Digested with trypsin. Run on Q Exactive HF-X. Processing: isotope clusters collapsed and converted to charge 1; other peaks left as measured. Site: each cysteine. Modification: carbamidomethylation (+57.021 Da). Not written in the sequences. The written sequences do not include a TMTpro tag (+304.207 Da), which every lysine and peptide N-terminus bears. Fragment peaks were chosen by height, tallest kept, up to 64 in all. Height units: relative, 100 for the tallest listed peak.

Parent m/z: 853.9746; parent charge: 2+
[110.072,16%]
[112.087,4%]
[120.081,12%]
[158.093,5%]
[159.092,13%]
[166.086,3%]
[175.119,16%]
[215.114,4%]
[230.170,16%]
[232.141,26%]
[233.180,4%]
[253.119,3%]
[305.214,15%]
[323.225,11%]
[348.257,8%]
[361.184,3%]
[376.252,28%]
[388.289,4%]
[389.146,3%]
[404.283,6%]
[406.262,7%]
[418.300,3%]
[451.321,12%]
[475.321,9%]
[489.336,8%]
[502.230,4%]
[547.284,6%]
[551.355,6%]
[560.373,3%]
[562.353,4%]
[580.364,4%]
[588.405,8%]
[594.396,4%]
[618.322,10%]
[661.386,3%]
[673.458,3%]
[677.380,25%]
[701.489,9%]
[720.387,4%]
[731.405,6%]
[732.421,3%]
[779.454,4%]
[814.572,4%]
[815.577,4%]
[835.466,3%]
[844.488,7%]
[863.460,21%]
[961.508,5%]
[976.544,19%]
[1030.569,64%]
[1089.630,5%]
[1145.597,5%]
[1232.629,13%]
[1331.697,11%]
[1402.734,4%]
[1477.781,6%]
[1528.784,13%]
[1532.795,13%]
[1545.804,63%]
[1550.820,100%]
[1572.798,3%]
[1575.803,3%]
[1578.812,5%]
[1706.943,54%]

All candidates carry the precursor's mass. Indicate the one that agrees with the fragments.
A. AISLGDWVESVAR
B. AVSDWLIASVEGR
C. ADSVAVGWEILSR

Best fit: B

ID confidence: near certain
Ion assignments:
175.119,y1 +R
232.141,y2 +G
361.184,y3 +E
547.284,y5 +SV
618.322,y6 +A
731.405,y7 +I
844.488,y8 +L
1030.569,y9 +W
1145.597,y10 +D
1232.629,y11 +S
1331.697,y12 +V
376.252,b1 +A
475.321,b2 +V
562.353,b3 +S
677.380,b4 +D
863.460,b5 +W
976.544,b6 +L
1089.630,b7 +I
158.093,y1-NH3
215.114,y2-NH3
348.257,a1
835.466,a5
1706.943,parent
389.146,int. SDW
502.230,int. SDWL
112.087,imm. R-NH3
159.092,imm. W
305.214,intact tag